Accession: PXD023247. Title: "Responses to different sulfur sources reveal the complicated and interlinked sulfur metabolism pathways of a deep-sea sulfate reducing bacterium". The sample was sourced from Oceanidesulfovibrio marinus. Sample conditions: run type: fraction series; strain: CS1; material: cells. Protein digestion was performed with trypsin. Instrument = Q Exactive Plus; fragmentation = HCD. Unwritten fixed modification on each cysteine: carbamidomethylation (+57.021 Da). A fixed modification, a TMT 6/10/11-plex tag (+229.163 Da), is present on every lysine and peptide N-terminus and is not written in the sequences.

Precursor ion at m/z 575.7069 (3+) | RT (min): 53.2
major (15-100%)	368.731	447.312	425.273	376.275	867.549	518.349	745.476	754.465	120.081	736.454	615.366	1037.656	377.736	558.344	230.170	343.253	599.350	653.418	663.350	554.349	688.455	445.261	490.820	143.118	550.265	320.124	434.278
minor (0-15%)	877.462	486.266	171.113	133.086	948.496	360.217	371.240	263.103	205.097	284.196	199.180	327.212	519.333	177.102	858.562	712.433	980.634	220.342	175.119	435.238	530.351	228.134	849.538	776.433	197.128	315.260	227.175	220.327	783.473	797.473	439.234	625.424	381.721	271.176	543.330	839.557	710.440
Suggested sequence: IPNVTLIGIGAAK (confidence 0.99)
Mods: only the fixed ones; Bond coverage: 10 of 12; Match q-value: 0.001; Protein: Iron-containing alcohol dehydrogenase (DQK91_21595, A0A6P1Z9T4); Specificity: one end was not made by the enzyme; Order taken from the database: P2-N3, I9-G10
Peak identities: 376.275: y1 | 447.312: y2 | 518.349: y3 | 688.455: y5 | 745.476: y6 | 858.562: y7 | 343.253: b1 | 554.349: b3 | 653.418: b4 | 754.465: b5 | 867.549: b6 | 980.634: b7 | 1037.656: b8 | 558.344: y4-NH3 | 736.454: b5-H2O | 849.538: b6-H2O | 315.260: a1 | 625.424: a4 | 839.557: a6 | 143.118: internal-IG-CO | 171.113: internal-IG | 199.180: internal-LI-CO | 227.175: internal-LI | 228.134: internal-GIG | 284.196: internal-LIG | 230.170: tag ion